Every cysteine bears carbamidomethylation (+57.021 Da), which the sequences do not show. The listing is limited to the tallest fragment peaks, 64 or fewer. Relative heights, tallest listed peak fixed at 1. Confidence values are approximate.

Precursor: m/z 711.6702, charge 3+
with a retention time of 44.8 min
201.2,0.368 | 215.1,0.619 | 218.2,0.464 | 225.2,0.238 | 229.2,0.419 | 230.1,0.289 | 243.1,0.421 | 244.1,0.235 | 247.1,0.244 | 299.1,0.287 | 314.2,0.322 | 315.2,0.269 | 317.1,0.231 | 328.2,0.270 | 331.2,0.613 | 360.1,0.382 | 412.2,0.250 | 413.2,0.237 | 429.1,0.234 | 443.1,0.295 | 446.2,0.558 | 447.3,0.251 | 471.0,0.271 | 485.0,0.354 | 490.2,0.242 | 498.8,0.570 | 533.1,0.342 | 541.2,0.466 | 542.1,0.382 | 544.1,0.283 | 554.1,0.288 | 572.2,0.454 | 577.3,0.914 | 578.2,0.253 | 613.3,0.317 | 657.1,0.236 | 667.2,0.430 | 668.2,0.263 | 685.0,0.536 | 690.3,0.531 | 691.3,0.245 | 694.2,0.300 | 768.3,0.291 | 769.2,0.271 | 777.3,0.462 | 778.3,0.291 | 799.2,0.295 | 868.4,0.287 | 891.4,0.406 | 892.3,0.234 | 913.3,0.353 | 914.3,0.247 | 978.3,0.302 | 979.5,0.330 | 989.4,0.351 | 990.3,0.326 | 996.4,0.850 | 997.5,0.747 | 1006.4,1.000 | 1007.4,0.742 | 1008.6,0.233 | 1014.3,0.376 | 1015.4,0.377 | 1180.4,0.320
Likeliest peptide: MDSHTINGGTIDNSIMDLAK - 0.99
Modified residues: none
Chemical formula: C87H145N25O33S2
Precursor mass error: +0.5 ppm
Explained intensity: 41%
Cleavages seen: 14 of 19
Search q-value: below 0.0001
Measured neutral mass: 2131.989 Da
Residues the ladder does not order: M1-D2, S3-H4, I6-N7, A19-K20
Peak labels:
201.2,0.368 "unassigned" | 215.1,0.619 "unassigned" | 218.2,0.464 "y2" | 225.2,0.238 "unassigned" | 229.2,0.419 "unassigned" | 230.1,0.289 "unassigned" | 243.1,0.421 "unassigned" | 244.1,0.235 "unassigned" | 247.1,0.244 "b2" | 299.1,0.287 "unassigned" | 314.2,0.322 "unassigned" | 315.2,0.269 "unassigned" | 317.1,0.231 "unassigned" | 328.2,0.270 "unassigned" | 331.2,0.613 "y3" | 360.1,0.382 "unassigned" | 412.2,0.250 "unassigned" | 413.2,0.237 "unassigned" | 429.1,0.234 "y4-NH3 or b8^2" | 443.1,0.295 "a4" | 446.2,0.558 "y4" | 447.3,0.251 "unassigned" | 471.0,0.271 "b4" | 485.0,0.354 "unassigned" | 490.2,0.242 "unassigned" | 498.8,0.570 "unassigned" | 533.1,0.342 "unassigned" | 541.2,0.466 "unassigned" | 542.1,0.382 "unassigned" | 544.1,0.283 "a5" | 554.1,0.288 "b5-H2O" | 572.2,0.454 "b5" | 577.3,0.914 "y5" | 578.2,0.253 "y5 M+1" | 613.3,0.317 "unassigned" | 657.1,0.236 "unassigned" | 667.2,0.430 "unassigned" | 668.2,0.263 "unassigned" | 685.0,0.536 "unassigned" | 690.3,0.531 "y6" | 691.3,0.245 "y6 M+1" | 694.2,0.300 "unassigned" | 768.3,0.291 "unassigned" | 769.2,0.271 "unassigned" | 777.3,0.462 "y7" | 778.3,0.291 "y7 M+1" | 799.2,0.295 "b7" | 868.4,0.287 "unassigned" | 891.4,0.406 "y8" | 892.3,0.234 "y8 M+1" | 913.3,0.353 "b9" | 914.3,0.247 "b9 M+1" | 978.3,0.302 "unassigned" | 979.5,0.330 "unassigned" | 989.4,0.351 "unassigned" | 990.3,0.326 "unassigned" | 996.4,0.850 "unassigned" | 997.5,0.747 "unassigned" | 1006.4,1.000 "y9" | 1007.4,0.742 "y9 M+1" | 1008.6,0.233 "unassigned" | 1014.3,0.376 "b10" | 1015.4,0.377 "unassigned" | 1180.4,0.320 "unassigned"

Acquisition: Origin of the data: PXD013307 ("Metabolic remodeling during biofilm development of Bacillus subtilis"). Taxon: Bacillus subtilis subsp. subtilis NCIB 3610 = ATCC 6051 = DSM 10. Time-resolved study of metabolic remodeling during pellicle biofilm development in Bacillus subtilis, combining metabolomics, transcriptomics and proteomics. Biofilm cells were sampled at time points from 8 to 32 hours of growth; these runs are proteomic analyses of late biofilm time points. Digestion: trypsin. Dissociation method: HCD. The fragment scans are low resolution (about ±0.5 m/z).